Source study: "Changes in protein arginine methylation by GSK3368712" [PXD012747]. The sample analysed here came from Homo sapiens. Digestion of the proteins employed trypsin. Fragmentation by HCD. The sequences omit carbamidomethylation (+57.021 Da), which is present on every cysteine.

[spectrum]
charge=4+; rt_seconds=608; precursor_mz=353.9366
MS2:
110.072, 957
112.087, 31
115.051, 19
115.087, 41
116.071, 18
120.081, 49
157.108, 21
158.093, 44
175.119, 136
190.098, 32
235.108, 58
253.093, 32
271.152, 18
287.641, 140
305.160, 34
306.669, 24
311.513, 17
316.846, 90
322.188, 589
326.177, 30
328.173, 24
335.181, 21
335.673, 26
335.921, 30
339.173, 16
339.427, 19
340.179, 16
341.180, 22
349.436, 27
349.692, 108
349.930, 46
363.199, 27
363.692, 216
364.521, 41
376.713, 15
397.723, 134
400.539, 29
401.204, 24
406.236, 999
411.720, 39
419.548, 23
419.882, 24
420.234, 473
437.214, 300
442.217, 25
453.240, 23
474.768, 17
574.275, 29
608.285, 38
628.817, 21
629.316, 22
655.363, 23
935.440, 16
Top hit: RGGGGGR(me)GGLHDFR
ID confidence: 99%
Precursor error: -0.6 ppm
Matched intensity: 66%
Backbone bonds with an ion: 12 of 13
Protein match: Splicing factor, proline- and glutamine-rich (SFPQ, P23246)
Organism: Homo sapiens
Observed mass: 1411.717 Da
Residues the ladder does not order: none
What each peak is: 175.119 is y1 +R, 322.188 is y2 +F, 437.214 is y3 +D, 574.275 is y4 +H, 287.641 is y4++, 401.204 is y7++ +GGL, 400.539 is y12+++, 628.817 is y13++ +G, 419.548 is y13+++, 271.152 is b3 +RGG, 328.173 is b4 +G, 442.217 is b6 +GG, 306.669 is b7++ +R(me), 335.181 is b8++ +G, 363.692 is b9++ +G, 420.234 is b10++ +L, 326.177 is b11+++ +H, 364.521 is b12+++ +D, 157.108 is y1-H2O, 158.093 is y1-NH3, 305.160 is y2-NH3, 335.673 is y5-NH3++, 411.720 is b10-NH3++, 349.436 is prec-H2O++++, 115.051 is internal GG, 253.093 is internal HD, 110.072 is imm(H), 112.087 is imm(R-NH3), 120.081 is imm(F), 419.882 is y13+++ isotope, 629.316 is y13++ isotope